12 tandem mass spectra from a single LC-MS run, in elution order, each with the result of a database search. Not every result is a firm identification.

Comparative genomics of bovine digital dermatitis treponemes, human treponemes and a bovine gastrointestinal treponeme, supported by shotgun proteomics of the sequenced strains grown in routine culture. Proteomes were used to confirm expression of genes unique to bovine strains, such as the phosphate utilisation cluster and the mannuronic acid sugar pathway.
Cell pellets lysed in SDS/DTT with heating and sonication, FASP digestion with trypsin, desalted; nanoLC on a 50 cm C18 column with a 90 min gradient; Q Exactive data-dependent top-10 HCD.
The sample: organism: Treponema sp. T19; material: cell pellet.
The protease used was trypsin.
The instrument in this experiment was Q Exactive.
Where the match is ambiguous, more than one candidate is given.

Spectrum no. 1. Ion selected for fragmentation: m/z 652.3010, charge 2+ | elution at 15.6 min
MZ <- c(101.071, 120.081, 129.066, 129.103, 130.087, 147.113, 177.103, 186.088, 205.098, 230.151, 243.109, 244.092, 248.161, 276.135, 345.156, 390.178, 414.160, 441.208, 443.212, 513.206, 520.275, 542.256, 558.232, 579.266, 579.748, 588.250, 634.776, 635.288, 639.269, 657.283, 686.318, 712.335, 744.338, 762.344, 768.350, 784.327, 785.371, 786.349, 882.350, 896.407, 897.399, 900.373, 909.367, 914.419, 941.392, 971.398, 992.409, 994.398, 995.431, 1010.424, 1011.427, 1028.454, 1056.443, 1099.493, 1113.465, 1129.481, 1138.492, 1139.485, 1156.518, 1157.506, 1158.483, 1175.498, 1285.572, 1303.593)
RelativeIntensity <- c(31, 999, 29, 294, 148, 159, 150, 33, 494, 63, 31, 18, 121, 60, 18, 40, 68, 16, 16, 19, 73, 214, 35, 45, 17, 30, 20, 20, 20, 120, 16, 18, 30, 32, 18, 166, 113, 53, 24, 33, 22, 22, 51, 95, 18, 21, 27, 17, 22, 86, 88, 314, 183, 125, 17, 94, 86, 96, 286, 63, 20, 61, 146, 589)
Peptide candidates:
1. FGANEKDTGNTK with a sodium ion in place of a proton (+21.982 Da); the site is not settled: 0.90
Protein: Small ribosomal subunit protein uS15 (rpsO, A0AA87NUW7); Position in protein: 15-26
Interpreted peaks: 120.081 imm(F), 1303.593 precursor, 205.098 b2, 1028.454 y9, 129.103 y1-H2O, 1156.518 y11, 1056.443 b10, 784.327 b7, 147.113 y1, 177.103 a2, 130.087 y1-NH3, 1099.493 y10, 248.161 y2, 657.283 y6, 785.371 y7, 1139.485 b11-H2O, 914.419 y8, 1011.427 y9-NH3, 520.275 y5, 230.151 y2-H2O, 276.135 b3, 390.178 b4, 186.088 AN internal, 896.407 y8-H2O, 243.109 GAN internal, 101.071 GA-CO internal, 129.066 GA internal, 897.399 y8-NH3, 639.269 y6-H2O, 768.350 y7-NH3, 244.092 NE internal

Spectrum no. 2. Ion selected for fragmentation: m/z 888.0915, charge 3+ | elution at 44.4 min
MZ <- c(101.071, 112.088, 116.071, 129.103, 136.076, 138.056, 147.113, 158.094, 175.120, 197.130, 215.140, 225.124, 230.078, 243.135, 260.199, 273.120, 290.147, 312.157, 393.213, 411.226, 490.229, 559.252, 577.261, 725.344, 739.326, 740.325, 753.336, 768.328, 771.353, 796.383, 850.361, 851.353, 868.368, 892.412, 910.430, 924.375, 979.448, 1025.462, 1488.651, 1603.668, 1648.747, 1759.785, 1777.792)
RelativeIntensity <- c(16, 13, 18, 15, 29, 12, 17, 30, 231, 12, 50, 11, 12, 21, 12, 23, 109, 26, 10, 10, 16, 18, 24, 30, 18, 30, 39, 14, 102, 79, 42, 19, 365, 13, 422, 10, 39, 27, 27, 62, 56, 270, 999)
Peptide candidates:
1. GLVVN(deam)GDDWYEIDDPADLAIAEDR: 0.45
2. EIGNDFKYVFSSEPSYDAYFKR: 0.05
3. another sequence or form: 0.50
Interpreted peaks for the first candidate: 175.120 y1, 290.147 y2, 771.353 b8, 753.336 b8-H2O, 158.094 y1-NH3, 136.076 imm(Y), 273.120 y2-NH3, 490.229 y4, 112.088 imm(R-NH3)

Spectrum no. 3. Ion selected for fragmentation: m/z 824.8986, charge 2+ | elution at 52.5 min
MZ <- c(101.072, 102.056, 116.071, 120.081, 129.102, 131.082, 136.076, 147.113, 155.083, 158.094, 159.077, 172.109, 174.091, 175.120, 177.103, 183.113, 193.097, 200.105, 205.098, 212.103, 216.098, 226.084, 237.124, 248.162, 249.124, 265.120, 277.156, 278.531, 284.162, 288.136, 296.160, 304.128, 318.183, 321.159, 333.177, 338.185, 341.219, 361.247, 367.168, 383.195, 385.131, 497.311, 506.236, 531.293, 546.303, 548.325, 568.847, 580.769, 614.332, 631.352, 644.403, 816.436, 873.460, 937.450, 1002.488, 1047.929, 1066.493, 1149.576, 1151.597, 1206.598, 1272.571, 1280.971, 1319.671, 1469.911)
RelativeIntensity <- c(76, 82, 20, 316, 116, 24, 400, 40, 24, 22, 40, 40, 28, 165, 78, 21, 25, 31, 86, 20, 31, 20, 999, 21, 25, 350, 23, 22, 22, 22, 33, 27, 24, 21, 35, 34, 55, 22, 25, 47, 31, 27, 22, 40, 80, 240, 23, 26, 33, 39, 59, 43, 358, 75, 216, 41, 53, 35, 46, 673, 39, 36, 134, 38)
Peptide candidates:
1. TYIGFEGGQM(ox)PLYR as its M+1 isotope: 0.50
2. another sequence or form: 0.50
Interpreted peaks: 237.124 a2, 1206.598 y11-CH4SO, 136.076 imm(Y), 873.460 y8-CH4SO, 265.120 b2, 120.081 imm(F), 548.325 y4, 175.120 y1, 205.098 GF internal, 102.056 imm(E), 177.103 GF-CO internal, 101.072 imm(Q), 937.450 y8, 1066.493 y9, 816.436 y7-CH4SO, 531.293 y4-NH3, 1149.576 y10-CH4SO, 338.185 y2, 318.183 IGF internal, 277.156 YI internal, 158.094 y1-NH3, 321.159 y2-NH3

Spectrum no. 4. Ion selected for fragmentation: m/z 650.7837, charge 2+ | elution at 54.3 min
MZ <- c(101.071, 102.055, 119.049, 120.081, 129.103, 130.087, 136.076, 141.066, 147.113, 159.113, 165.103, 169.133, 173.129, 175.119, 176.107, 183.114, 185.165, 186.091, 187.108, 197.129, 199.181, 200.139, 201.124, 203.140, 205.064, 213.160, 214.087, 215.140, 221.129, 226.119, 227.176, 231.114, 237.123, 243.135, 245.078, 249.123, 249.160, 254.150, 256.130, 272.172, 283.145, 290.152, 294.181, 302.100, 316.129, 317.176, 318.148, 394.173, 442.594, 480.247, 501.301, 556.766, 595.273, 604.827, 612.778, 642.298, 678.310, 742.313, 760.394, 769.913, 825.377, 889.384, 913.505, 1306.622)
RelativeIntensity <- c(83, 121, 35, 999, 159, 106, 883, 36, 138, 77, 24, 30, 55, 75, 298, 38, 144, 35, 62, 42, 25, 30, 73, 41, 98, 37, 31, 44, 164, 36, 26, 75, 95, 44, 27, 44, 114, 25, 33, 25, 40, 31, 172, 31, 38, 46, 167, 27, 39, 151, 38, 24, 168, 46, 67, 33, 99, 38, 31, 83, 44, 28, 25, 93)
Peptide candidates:
1. FTYFM(ox)N(deam)GEFK: 0.99
Theoretical neutral mass: 1299.5482 Da; Matched intensity: 57%; Bonds covered: 7 of 9
Interpreted peaks: 120.081 imm(F), 136.076 imm(Y), 294.181 y2, 595.273 y5, 221.129 a2, 129.103 y1-H2O, 480.247 y4, 147.113 y1, 102.055 imm(E), 130.087 y1-NH3, 678.310 y6-CH4SO, 231.114 b2-H2O, 249.123 b2, 825.377 y7-CH4SO, 742.313 y6, 642.298 b5-CH4SO, 302.100 N(deam)GE internal, 889.384 y7, 394.173 b3-H2O

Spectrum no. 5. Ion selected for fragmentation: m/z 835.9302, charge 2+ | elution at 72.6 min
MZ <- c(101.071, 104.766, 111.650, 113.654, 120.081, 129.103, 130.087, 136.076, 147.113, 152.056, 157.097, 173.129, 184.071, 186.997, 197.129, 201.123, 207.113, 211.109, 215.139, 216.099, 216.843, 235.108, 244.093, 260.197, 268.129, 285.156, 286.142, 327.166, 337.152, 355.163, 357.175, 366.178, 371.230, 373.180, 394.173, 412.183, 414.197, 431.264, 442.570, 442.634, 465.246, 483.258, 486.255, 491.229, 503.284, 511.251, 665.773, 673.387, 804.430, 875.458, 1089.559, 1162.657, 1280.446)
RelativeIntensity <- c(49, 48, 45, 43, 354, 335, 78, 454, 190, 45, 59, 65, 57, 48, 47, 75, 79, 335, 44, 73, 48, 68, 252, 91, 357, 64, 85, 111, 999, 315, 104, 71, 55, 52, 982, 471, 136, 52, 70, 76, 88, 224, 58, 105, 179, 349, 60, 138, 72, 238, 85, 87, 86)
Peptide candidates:
1. LN(-nh3)GSGVADVAMGINEIK: 0.70
2. another sequence or form: 0.30
Interpreted peaks: 337.152 b4-H2O, 394.173 b5-H2O, 412.183 b5, 268.129 b3, 511.251 b6, 129.103 y1-H2O, 211.109 b2, 355.163 b4, 244.093 NE internal, 875.458 y8, 483.258 a6, 147.113 y1, 503.284 y4, 673.387 y6, 414.197 GINE internal, 327.166 a4, 357.175 INE internal, 260.197 y2, 286.142 VAD internal, 1089.559 y10, 130.087 y1-NH3, 216.099 NE-CO internal, 804.430 y7, 285.156 GIN internal, 157.097 GV internal, 486.255 y4-NH3, 371.230 y3-H2O

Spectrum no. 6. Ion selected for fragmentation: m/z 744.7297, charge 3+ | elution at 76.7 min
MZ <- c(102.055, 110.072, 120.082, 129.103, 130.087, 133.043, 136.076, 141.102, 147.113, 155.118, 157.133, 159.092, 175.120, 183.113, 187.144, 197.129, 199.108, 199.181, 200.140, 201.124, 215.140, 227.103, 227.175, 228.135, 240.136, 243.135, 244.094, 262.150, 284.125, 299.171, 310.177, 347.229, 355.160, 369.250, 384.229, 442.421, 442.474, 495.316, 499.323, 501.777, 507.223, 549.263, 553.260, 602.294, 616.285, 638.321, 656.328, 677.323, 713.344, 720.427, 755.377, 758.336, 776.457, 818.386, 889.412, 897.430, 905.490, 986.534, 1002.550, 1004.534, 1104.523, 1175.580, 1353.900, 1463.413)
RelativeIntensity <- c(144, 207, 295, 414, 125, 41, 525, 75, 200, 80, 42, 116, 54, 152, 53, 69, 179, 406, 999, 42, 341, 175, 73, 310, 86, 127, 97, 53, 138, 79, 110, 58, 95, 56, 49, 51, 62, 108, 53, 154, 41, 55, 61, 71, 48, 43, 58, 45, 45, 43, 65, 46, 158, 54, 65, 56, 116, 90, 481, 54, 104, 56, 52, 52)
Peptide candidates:
1. NIASEKAEC(cam)LLPEGASTLVTK as its M+1 isotope: 0.90
Theoretical neutral mass: 2230.1515 Da; Matched intensity: 42%; Bonds covered: 7 of 20; Protein: Nucleotidyl transferase domain-containing protein (HMPREF9195_01966, A0AA87TEI5); Position in protein: 240-260
Interpreted peaks: 200.140 a2, 1002.550 y10, 129.103 y1-H2O, 228.135 b2, 147.113 y1, 776.457 y8, 501.777 y10^2, 102.055 imm(E), 284.125 PEG internal, 130.087 y1-NH3, 905.490 y9, 355.160 PEGA internal, 299.171 b3, 347.229 y3, 133.043 imm(C(cam))

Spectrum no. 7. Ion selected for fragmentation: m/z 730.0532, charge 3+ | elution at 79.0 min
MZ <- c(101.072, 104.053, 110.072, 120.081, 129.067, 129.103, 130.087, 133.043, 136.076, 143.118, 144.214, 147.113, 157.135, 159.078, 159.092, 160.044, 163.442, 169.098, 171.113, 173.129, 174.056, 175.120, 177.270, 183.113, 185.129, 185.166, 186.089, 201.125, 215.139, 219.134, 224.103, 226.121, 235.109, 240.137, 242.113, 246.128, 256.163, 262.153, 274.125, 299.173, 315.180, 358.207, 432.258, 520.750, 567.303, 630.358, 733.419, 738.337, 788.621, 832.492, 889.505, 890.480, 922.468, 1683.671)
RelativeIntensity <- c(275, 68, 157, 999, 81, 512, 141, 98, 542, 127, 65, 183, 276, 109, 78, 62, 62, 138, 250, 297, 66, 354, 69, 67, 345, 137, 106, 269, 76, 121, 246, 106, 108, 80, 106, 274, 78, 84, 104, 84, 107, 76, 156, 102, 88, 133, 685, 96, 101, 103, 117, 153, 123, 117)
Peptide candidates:
1. IAAAQHC(cam)VAFTGAGVSTLSGIR as its M+1 isotope: 0.90
Theoretical neutral mass: 2186.1266 Da; Matched intensity: 42%; Bonds covered: 8 of 21; Protein: protein acetyllysine N-acetyltransferase (HMPREF9195_01390, A0AA87TGC2); Position in protein: 14-35
Interpreted peaks: 120.081 imm(F), 733.419 y7, 175.120 y1, 185.129 b2, 157.135 a2, 101.072 imm(Q), 110.072 imm(H), 432.258 y4, 922.468 b9, 889.505 y9, 315.180 y6-NH3^2, 186.089 GAG internal, 832.492 y8, 133.043 imm(C(cam)), 256.163 b3, 358.207 y7-H2O^2

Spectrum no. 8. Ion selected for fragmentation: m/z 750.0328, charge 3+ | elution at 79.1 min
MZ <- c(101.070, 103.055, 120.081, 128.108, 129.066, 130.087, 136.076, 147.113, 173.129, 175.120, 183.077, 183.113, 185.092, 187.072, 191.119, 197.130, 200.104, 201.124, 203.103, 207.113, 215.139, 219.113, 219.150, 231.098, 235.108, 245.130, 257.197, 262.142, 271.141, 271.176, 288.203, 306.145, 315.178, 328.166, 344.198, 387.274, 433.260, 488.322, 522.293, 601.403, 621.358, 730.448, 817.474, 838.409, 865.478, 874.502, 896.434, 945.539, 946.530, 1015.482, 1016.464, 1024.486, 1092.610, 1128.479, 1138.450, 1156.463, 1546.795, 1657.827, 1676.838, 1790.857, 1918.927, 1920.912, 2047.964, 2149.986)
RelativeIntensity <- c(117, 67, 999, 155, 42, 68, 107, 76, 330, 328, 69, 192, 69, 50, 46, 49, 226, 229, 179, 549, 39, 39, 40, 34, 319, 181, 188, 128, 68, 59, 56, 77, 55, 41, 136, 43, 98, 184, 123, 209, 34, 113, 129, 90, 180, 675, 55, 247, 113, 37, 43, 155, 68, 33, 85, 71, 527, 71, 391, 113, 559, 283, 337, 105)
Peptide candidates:
1. VTEGADEPFTSFAGSEITVIR with a sodium ion in place of a proton (+21.982 Da); the site is not settled: 0.90
Protein: Phosphate/phosphite/phosphonate ABC transporter, periplasmic binding protein (HMPREF9195_00024, A0AA87TFY4); Position in protein: 255-275
Interpreted peaks: 120.081 imm(F), 874.502 y8, 1918.927 y18, 207.113 SF-CO internal, 2047.964 y19, 173.129 a2, 175.120 y1, 235.108 SF internal, 945.539 y9, 201.124 b2, 601.403 y5, 183.113 b2-H2O, 488.322 y4, 245.130 PF internal, 203.103 TE-CO internal, 1024.486 y19^2, 817.474 y7, 101.070 GA-CO internal, 1790.857 y16, 730.448 y6, 838.409 y15^2, 1138.450 b11-H2O, 306.145 SFA internal, 1156.463 b11, 1657.827 y15-H2O, 1092.610 y10, 271.176 y2-NH3, 288.203 y2, 187.072 EG internal, 197.130 IT-H2O internal, 191.119 FA-CO internal, 387.274 y3, 129.066 GA internal, 215.139 IT internal, 219.113 FA internal, 1015.482 y19-H2O^2, 231.098 TE internal, 1128.479 a11

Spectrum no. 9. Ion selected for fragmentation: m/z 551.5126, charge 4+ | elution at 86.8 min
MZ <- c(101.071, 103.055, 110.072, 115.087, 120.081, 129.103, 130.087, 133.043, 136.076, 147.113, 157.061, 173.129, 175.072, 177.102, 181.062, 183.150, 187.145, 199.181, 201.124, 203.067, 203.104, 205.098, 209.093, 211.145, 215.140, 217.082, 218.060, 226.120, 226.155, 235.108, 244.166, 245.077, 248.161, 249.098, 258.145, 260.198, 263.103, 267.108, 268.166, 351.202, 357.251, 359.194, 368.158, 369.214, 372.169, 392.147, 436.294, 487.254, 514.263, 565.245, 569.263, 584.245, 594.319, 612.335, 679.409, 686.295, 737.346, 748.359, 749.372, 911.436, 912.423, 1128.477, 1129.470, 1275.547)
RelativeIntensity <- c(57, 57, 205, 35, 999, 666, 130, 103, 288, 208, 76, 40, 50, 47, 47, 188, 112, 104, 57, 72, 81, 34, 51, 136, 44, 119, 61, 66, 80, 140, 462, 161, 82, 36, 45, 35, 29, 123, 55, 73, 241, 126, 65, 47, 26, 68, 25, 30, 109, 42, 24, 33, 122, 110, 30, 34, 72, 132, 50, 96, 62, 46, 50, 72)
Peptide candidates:
1. DKPLGTISN(deam)FGC(cam)YSFHETK as its M+1 isotope: 0.90
Theoretical neutral mass: 2201.0099 Da; Matched intensity: 52%; Bonds covered: 8 of 18; Protein: TDP-4-keto-6-deoxy-D-glucose transaminase (HMPREF9195_00279, A0AA87NRI5); Position in protein: 163-181
Interpreted peaks: 120.081 imm(F), 129.103 y1-H2O, 136.076 imm(Y), 147.113 y1, 110.072 imm(H), 748.359 y6, 130.087 y1-NH3, 359.194 y3-H2O, 594.319 b6-H2O, 612.335 b6, 514.263 y4, 133.043 imm(C(cam)), 911.436 y7, 248.161 y2, 1275.547 y10, 226.120 b2-H2O, 368.158 HET internal, 268.166 PLG internal, 369.214 PLGT internal, 1128.477 y9, 372.169 SFH internal

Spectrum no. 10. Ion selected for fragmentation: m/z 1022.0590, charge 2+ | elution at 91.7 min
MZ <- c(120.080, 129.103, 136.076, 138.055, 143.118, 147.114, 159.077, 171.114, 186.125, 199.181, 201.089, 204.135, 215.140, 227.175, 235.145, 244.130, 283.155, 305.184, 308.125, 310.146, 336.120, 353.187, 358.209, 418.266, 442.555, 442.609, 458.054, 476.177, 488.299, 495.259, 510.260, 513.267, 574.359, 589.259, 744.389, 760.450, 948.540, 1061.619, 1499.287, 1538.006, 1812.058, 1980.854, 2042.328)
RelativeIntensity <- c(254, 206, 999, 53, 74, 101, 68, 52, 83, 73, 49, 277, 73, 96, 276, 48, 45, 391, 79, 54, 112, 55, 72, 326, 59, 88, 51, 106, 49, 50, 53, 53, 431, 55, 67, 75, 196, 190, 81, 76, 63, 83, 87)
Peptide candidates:
1. VYN(deam)GYGTLILSTSVGVITGK: 0.90
Theoretical neutral mass: 2042.0936 Da; Matched intensity: 69%; Bonds covered: 8 of 19; Protein: Small ribosomal subunit protein uS8 (rpsH, A0AA87NW18); Position in protein: 97-116
Interpreted peaks: 136.076 imm(Y), 574.359 y6, 305.184 y3, 418.266 y4, 204.135 y2, 235.145 a2, 129.103 y1-H2O, 948.540 y10, 1061.619 y11, 336.120 YN(deam)G internal, 147.114 y1, 227.175 LI internal, 186.125 y2-H2O, 760.450 y8, 199.181 LI-CO internal, 215.140 TL internal, 159.077 GT internal, 244.130 SVG internal

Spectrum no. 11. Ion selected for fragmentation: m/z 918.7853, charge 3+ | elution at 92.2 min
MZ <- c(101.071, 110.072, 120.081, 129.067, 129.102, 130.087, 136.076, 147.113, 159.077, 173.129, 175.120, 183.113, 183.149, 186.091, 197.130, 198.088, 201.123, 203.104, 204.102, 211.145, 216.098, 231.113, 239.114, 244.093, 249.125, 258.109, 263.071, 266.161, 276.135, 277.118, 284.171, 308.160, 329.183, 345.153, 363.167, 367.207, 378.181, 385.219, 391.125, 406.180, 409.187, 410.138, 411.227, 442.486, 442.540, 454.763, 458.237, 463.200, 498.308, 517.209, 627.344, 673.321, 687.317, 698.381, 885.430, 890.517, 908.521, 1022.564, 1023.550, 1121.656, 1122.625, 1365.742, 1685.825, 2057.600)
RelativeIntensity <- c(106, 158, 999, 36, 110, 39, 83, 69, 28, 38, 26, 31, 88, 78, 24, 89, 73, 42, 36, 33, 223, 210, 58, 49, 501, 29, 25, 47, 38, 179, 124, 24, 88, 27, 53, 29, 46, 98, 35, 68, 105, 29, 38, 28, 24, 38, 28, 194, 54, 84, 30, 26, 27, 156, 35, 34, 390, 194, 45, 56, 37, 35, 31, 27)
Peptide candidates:
1. EFFGASQLSQFM(ox)DQVNPLAELTHK as its M+1 isotope: 0.70
2. EFFGSSQLSQFMDQVNPLAELTHK as its M+1 isotope: 0.15
Interpreted peaks for the first candidate: 120.081 imm(F), 249.125 a2, 908.521 y8, 216.098 SQ internal, 463.200 b4-H2O, 1022.564 y9, 277.118 b2, 110.072 imm(H), 698.381 y6, 284.171 y2, 129.102 y1-H2O, 101.071 imm(Q), 385.219 y3, 198.088 SQ-H2O internal, 329.183 SQL internal, 183.149 PL-CO internal, 201.123 LS internal, 147.113 y1, 406.180 b3-H2O, 239.114 TH internal, 498.308 y4, 363.167 SQF internal, 244.093 DQ internal, 266.161 y2-H2O, 130.087 y1-NH3, 173.129 LS-CO internal, 276.135 QF internal, 454.763 y8^2, 129.067 GA internal, 885.430 y15-NH3^2, 391.125 M(ox)DQ internal, 890.517 y8-H2O, 211.145 PL internal, 183.113 LS-H2O internal, 627.344 y5, 367.207 y3-H2O, 410.138 FM(ox)D internal, 159.077 AS internal, 345.153 SQF-H2O internal, 263.071 M(ox)D internal

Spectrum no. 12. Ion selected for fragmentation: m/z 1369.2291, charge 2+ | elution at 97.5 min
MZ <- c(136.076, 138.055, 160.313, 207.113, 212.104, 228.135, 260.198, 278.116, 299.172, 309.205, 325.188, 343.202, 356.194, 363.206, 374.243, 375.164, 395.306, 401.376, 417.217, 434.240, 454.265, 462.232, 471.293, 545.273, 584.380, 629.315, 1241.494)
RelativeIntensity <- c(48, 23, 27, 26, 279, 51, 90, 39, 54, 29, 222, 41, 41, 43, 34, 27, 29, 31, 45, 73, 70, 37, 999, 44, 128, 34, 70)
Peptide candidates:
1. AYGGLQTLADSEYLLELDSLIPNLK as its M+1 isotope: 0.60
2. another sequence or form: 0.40
Interpreted peaks: 471.293 y4, 212.104 PN internal, 325.188 IPN internal, 584.380 y5, 260.198 y2, 434.240 a5, 454.265 y4-NH3, 299.172 GLQ internal, 228.135 NL internal, 136.076 imm(Y), 356.194 GGLQ internal, 278.116 YGG internal, 462.232 b5, 374.243 y3, 207.113 a2